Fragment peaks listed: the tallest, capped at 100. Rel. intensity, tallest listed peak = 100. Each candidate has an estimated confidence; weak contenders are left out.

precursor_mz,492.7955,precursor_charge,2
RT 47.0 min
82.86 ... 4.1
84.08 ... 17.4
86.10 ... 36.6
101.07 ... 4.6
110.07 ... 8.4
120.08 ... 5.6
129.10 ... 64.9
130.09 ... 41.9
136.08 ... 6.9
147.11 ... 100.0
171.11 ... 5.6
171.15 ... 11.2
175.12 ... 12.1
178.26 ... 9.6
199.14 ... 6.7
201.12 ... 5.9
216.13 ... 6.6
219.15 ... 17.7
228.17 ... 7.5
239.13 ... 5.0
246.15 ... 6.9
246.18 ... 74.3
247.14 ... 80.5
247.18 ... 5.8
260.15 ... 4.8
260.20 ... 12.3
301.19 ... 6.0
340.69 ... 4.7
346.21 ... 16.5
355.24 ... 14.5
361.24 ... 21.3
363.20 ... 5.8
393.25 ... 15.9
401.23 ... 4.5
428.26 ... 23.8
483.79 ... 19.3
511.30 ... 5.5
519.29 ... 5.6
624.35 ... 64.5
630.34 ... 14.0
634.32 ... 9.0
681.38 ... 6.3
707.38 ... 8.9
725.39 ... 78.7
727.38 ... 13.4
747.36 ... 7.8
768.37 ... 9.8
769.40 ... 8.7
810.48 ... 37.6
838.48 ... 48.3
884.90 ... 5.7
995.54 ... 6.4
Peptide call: VVRPGDTIK
Reliability: near certain, 99%
PTMs: none
Chemical formula: C43H77N13O13
Explained intensity: 60%
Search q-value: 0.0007
Measured neutral mass: 983.576 Da
Order taken from the database: P4-D6
Explained peaks: 84.08 [Imm-K-NH3], 86.10 [Imm-L/I], 129.10 [y1-H2O], 130.09 [y1-NH3], 147.11 [y1], 171.15 [a2], 199.14 [b2], 246.15 [b5-H2O 2+], 260.20 [y2], 355.24 [b3], 361.24 [y3], 363.20 [b7 2+], 483.79 [precursor-H2O 2+], 624.35 [b6], 630.34 [y6], 707.38 [b7-H2O], 725.39 [b7], 810.48 [a8], 838.48 [b8]

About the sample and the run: Conditions of this sample: organism: Saccharomyces cerevisiae. Proteolysis was carried out with trypsin. Peptide fragmentation: HCD.